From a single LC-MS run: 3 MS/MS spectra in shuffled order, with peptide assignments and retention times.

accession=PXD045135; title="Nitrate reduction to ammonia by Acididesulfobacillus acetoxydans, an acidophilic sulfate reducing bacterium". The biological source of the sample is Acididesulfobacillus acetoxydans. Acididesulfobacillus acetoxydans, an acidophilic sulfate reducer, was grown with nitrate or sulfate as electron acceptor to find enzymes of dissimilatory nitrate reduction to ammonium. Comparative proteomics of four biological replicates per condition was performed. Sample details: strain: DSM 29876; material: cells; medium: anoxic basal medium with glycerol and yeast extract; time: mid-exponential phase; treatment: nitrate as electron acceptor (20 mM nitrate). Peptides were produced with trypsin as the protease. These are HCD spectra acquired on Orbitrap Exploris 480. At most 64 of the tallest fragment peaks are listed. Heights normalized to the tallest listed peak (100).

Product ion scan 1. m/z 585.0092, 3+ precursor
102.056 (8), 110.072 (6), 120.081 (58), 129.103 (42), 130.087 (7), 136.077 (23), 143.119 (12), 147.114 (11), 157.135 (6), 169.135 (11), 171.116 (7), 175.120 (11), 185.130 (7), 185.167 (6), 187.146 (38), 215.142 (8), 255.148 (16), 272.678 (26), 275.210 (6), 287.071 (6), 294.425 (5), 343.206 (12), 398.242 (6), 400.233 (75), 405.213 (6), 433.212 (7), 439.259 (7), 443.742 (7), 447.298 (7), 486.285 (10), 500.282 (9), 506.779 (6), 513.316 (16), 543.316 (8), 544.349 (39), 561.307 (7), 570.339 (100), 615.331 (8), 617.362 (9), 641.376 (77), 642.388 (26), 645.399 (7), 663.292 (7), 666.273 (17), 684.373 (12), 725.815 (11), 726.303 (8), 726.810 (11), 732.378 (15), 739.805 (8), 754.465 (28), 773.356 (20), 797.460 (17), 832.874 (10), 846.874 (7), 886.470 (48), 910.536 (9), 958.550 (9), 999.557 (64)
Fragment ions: 175.120 -> y1, 343.206 -> y3, 400.233 -> y4, 513.316 -> y5, 570.339 -> y6, 641.376 -> y7, 754.465 -> y8, 171.116 -> b2, 433.212 -> b4, 561.307 -> b5, 886.470 -> b8, 443.742 -> b8++, 999.557 -> b9, 500.282 -> b9++, 255.148 -> y2-NH3, 143.119 -> a2, 405.213 -> a4, 157.135 -> internal LA-CO, 185.130 -> internal LA, 439.259 -> internal PDLL, 120.081 -> imm F
Peptide matches:
1. IGDFKPDLLLAGLGAPR 0.99
Recorded at 36.3 min

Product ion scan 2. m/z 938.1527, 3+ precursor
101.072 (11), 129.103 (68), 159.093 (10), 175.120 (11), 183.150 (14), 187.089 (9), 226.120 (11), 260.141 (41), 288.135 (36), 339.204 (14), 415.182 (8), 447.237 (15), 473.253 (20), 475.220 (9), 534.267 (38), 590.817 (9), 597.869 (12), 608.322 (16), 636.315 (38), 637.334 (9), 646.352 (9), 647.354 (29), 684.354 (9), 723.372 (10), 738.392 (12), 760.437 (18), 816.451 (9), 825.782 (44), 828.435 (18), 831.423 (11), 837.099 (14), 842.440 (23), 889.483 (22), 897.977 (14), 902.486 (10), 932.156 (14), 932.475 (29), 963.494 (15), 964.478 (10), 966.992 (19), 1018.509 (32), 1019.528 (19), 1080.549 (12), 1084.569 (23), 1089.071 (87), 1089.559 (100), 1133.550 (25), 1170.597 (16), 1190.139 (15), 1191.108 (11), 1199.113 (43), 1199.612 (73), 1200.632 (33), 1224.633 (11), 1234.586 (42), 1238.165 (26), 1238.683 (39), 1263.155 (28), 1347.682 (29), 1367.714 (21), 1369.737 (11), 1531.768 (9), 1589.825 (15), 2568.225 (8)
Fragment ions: 175.120 -> y1, 447.237 -> y4, 534.267 -> y5, 647.354 -> y6, 760.437 -> y7, 889.483 -> y8, 1018.509 -> y9, 1133.550 -> y10, 1234.586 -> y11, 1347.682 -> y12, 738.392 -> y13++, 1589.825 -> y14, 902.486 -> y16++, 966.992 -> y17++, 1089.071 -> y19++, 1170.597 -> y20++, 1199.113 -> y21++, 1263.155 -> y22++, 842.440 -> y22+++, 288.135 -> b2, 473.253 -> b4, 636.315 -> b5, 897.977 -> b15++, 1080.549 -> y19-NH3++, 831.423 -> b14-H2O++, 260.141 -> a2, 608.322 -> a5, 932.156 -> parent-H2O+++, 932.475 -> parent-NH3+++, 475.220 -> internal PFET, 101.072 -> imm Q, 159.093 -> imm W, 1199.612 -> y21++ isotope
Peptide matches:
1. TWKGYPFETINKLTDEELISGSQR 0.99
Recorded at 33.3 min

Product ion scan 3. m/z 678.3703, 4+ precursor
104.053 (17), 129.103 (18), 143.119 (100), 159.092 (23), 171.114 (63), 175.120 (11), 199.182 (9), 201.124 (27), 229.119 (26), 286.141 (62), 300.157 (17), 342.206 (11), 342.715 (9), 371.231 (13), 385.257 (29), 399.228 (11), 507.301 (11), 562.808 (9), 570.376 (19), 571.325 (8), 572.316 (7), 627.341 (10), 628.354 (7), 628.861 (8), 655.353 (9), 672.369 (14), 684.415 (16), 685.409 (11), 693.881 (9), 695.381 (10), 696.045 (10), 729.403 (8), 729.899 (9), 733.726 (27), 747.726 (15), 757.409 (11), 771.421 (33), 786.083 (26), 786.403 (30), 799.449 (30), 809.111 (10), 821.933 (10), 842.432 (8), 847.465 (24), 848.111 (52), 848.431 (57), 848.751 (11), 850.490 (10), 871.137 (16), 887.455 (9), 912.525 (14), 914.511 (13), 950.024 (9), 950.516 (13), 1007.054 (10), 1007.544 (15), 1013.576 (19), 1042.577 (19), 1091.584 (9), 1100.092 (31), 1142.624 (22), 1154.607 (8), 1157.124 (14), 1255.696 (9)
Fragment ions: 175.120 -> y1, 385.257 -> y3, 570.376 -> y5, 684.415 -> y6, 342.715 -> y6++, 799.449 -> y7, 912.525 -> y8, 1013.576 -> y9, 507.301 -> y9++, 1142.624 -> y10, 1255.696 -> y11, 628.354 -> y11++, 693.881 -> y12++, 729.403 -> y13++, 914.511 -> y16++, 950.024 -> y17++, 1007.054 -> y18++, 1042.577 -> y19++, 695.381 -> y19+++, 1100.092 -> y20++, 733.726 -> y20+++, 771.421 -> y21+++, 809.111 -> y22+++, 847.465 -> y23+++, 871.137 -> y24+++, 171.114 -> b2, 286.141 -> b3, 399.228 -> b4, 627.341 -> b6, 562.808 -> y10-H2O++, 1091.584 -> y20-NH3++, 1154.607 -> b22-H2O++, 143.119 -> a2, 371.231 -> a4, 201.124 -> internal DL-CO, 229.119 -> internal DL, 300.157 -> internal ADL, 342.206 -> internal DLI, 104.053 -> imm M, 628.861 -> y11++ isotope, 729.899 -> y13++ isotope
Peptide matches:
1. VADLIDANAEKLAMIETLDNGKPIR 0.99
Recorded at 33.4 min